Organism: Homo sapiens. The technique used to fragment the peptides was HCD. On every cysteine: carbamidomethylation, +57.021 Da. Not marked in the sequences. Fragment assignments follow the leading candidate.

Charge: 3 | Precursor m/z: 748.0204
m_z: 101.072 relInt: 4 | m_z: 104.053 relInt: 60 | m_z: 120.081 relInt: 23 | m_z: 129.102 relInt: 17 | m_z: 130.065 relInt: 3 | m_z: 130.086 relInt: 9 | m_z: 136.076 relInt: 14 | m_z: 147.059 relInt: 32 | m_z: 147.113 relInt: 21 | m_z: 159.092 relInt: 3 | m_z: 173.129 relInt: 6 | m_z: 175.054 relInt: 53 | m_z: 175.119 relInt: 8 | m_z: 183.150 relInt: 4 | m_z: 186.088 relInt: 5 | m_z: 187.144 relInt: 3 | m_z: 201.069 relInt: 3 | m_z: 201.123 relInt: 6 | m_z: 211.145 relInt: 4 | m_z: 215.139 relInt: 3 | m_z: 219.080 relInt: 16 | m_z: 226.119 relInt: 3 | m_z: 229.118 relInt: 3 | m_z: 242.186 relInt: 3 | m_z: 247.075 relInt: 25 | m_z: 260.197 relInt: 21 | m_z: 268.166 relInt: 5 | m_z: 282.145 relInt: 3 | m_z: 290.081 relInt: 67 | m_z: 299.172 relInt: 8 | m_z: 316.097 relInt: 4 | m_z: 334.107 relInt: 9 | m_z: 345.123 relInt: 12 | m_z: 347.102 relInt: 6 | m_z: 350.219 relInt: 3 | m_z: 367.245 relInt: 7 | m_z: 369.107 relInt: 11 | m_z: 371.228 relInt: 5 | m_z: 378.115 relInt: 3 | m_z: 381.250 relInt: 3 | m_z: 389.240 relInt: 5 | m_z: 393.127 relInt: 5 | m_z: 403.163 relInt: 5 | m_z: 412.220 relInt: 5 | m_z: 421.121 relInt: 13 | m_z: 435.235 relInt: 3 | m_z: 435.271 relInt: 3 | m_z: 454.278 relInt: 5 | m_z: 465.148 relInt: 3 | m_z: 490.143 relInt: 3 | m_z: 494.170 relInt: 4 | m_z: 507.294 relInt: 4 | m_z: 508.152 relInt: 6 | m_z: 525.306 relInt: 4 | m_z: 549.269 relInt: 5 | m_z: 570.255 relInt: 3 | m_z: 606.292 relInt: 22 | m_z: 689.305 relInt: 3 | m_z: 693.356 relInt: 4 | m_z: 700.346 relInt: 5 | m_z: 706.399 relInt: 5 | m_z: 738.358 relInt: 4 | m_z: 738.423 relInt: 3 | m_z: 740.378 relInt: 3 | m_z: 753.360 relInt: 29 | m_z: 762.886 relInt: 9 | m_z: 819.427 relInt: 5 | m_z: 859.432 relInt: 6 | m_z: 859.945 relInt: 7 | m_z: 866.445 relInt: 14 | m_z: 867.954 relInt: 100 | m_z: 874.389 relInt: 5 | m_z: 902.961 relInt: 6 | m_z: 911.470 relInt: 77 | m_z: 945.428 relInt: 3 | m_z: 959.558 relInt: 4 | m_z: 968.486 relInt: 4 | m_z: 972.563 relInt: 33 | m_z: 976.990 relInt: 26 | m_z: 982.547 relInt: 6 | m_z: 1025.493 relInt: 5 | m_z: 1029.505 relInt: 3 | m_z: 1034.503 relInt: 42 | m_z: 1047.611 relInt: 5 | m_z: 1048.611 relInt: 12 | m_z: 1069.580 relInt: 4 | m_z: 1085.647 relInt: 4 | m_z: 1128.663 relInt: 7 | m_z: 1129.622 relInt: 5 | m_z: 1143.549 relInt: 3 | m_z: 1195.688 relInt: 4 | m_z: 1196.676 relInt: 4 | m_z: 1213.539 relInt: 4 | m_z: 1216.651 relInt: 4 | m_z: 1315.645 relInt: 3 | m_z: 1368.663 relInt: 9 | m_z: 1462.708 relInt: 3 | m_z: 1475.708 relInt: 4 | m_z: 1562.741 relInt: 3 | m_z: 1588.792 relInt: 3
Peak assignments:
867.954 → y14 2+
911.470 → y15 2+
290.081 → b2
104.053 → M immonium
175.054 → b1
1034.503 → y17 2+
147.059 → a1
753.360 → y6
976.990 → y16 2+
247.075 → int. DM
120.081 → F immonium
606.292 → y5
260.197 → y2
147.113 → y1
129.102 → y1-H2O
219.080 → int. MS
136.076 → Y immonium
866.445 → y7
421.121 → b3
762.886 → y12 2+
1368.663 → y11
334.107 → int. DMS
130.086 → y1-NH3
367.245 → int. PLR
508.152 → b4
902.961 → y15-NH3 2+
347.102 → int. GCE
819.427 → y13 2+
549.269 → y4
371.228 → y3-H2O
1025.493 → y17-H2O 2+
393.127 → a3
874.389 → b7
389.240 → y3
403.163 → int. CEL
706.399 → int. PLRPQN
454.278 → int. SPLR
494.170 → int. FGCE
316.097 → int. DMS-H2O
183.150 → int. PL-CO
211.145 → int. PL
1213.539 → b10
101.072 → Q immonium
1143.549 → y9
201.069 → int. MS-H2O
1029.505 → y8
226.119 → int. PQ
242.186 → y2-H2O
490.143 → b4-H2O
Likeliest peptide: (carb)-MDMSPLRPQNYLFGCELK - confident
PTMs: carbamylation on the N-terminus
Elemental formula: C97H152N26O29S3
Error: +0.6 ppm
Backbone bonds with an ion: 16 of 17
Species: Homo sapiens
Stretches of unproven order: P8-Q9